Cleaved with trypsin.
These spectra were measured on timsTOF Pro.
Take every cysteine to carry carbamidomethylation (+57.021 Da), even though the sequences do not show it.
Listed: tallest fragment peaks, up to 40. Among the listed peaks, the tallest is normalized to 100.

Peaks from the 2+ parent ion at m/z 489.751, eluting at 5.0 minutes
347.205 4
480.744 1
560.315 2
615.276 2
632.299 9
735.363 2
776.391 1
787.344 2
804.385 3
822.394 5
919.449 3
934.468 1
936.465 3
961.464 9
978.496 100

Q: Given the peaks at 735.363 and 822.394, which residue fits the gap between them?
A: The gap amounts to 87.031; the matching residue is serine (S) at residue mass 87.032.

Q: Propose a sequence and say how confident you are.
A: RSSSVDTAR (confidence 0.99)

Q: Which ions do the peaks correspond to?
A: 978.50 precursor, 632.30 b6, 822.39 y8, 347.21 y3, 804.39 b8, 615.28 b6-NH3, 735.36 y7, 480.74 precursor-H2O^2, 776.39 a8